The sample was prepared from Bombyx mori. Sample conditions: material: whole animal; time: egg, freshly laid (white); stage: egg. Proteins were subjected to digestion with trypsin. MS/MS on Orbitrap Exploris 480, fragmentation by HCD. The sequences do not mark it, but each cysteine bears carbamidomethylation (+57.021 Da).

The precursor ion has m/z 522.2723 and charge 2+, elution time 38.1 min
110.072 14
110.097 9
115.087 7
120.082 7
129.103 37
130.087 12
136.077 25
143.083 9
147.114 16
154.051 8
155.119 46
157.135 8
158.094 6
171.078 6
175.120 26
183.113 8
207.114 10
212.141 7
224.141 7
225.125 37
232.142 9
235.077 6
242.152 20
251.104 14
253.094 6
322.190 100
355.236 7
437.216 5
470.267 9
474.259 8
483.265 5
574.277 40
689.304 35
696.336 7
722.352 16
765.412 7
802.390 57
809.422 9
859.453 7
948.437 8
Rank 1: [Delta:H(2)C(2)]-SKLDHDFR
Conf.: 85%
Also possible: anything else 15%
Mods: an acetaldehyde adduct on the N-terminus
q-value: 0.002
Observed mass: 1042.530 Da
Residues the ladder does not order: S1-K2
Peak labels: y1 +R at 175.120 | y2 +F at 322.190 | y3 +D at 437.216 | y4 +H at 574.277 | y5 +D at 689.304 | y6 +L at 802.390 | b2 +[Delta:H(2)C(2)]-SK at 242.152 | b3 +L at 355.236 | b4 +D at 470.267 | b6 +HD at 722.352 | y1-NH3 at 158.094 | b2-H2O at 224.141 | b2-NH3 at 225.125 | int DH at 253.094 | immonium H at 110.072 | immonium F at 120.082